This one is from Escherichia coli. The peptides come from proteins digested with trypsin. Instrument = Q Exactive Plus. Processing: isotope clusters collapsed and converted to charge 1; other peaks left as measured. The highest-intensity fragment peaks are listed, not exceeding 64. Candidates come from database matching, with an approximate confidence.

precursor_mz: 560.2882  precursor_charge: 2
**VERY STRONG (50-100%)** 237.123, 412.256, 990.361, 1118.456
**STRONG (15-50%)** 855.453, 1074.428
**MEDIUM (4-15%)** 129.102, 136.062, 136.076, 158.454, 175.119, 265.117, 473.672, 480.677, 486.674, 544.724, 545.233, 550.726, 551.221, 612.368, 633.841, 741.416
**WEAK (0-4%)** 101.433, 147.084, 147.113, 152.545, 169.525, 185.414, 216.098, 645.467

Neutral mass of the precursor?
Computed: 1118.562 Da. Method: (m/z − 1.00728) × 2.

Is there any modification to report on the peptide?
Nope.

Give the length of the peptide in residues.
Number of residues: 10.

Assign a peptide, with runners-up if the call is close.
* TYNESLPPAK (99%)

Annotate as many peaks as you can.
237.123 → a(2)
412.256 → y(4)
855.453 → y(8)
136.076 → imm Y
129.102 → y(1)-H2O
265.117 → b(2)
612.368 → y(6)
741.416 → y(7)
147.113 → y(1)

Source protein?
Glucose-1-phosphate adenylyltransferase (glgC, P0A6V3), residues 308 to 317.

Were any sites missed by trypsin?
No missed cleavages.

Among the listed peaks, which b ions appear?
b2.